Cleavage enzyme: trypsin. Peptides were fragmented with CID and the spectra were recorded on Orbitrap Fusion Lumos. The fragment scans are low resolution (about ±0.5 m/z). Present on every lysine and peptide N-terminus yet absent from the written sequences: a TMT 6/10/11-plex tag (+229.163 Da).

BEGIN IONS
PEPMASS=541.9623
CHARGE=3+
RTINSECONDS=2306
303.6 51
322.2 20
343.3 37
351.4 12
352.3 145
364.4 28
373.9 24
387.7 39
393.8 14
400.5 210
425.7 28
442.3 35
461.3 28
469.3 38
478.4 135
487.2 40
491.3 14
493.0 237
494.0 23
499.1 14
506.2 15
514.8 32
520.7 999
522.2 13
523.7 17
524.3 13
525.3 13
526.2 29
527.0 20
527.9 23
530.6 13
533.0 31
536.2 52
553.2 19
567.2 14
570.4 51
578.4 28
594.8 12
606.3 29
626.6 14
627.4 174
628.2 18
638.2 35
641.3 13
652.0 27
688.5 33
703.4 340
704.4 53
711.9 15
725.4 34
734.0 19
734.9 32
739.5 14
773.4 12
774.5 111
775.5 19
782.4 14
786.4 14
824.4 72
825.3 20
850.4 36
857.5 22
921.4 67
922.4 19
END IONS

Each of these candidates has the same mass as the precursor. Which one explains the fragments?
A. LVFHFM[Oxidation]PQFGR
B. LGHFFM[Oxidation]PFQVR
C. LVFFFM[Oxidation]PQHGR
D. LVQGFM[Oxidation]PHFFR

Candidate D.

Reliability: 0.99
Explained peaks: [(303.6, "y4++"), (343.3, "b1"), (352.3, "y5++"), (387.7, "b5++"), (425.7, "y6++"), (442.3, "b2"), (461.3, "b6++"), (469.3, "y3"), (527.9, "y8++"), (570.4, "b3"), (578.4, "b8++"), (606.3, "y4"), (627.4, "b4"), (628.2, "b4 isotope"), (652.0, "b9++"), (703.4, "y5"), (704.4, "y5 isotope"), (725.4, "b10++"), (774.5, "b5"), (775.5, "b5 isotope"), (850.4, "y6"), (921.4, "b6"), (922.4, "b6 isotope")]